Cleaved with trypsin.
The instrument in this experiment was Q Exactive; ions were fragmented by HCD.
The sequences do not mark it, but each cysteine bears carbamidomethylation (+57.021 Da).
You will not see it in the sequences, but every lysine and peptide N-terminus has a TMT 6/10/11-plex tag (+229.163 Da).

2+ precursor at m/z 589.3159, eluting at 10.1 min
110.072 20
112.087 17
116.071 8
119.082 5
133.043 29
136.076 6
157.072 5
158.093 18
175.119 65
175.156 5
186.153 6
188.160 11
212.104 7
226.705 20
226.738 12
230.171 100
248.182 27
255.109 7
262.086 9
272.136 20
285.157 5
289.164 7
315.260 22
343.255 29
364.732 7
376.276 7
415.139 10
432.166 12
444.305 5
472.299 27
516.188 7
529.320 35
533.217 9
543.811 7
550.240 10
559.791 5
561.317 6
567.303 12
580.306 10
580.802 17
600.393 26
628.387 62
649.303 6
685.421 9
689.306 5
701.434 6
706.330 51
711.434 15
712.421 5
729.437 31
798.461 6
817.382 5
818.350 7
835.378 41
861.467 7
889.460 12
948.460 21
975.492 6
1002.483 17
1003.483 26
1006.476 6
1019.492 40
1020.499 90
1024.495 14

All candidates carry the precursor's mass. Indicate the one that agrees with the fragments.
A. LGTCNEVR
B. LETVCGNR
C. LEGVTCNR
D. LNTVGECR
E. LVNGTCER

Best fit: C
How many b and y ions does each candidate match? 4 for A, 8 for B, 12 for C, 4 for D and 4 for E.

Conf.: 0.90
Peak assignments: y1 +R at 175.12, y2 +N at 289.16, y4 +TC at 550.24, y5 +V at 649.30, y6 +G at 706.33, y7 +E at 835.38, b1 +L at 343.26, b2 +E at 472.30, b3 +G at 529.32, b4 +V at 628.39, b5 +T at 729.44, b6 +C at 889.46, y1-NH3 at 158.09, y2-NH3 at 272.14, y3-NH3 at 432.17, y4-NH3 at 533.22, y6-NH3 at 689.31, y7-NH3 at 818.35, b5-H2O at 711.43, a1 at 315.26, a2 at 444.31, a4 at 600.39, a5 at 701.43, a6 at 861.47, precursor-H2O 2+ at 580.31, precursor-NH3 2+ at 580.80, int. TC at 262.09, imm R-NH3 at 112.09, imm C(cam) at 133.04, tag ion at 230.17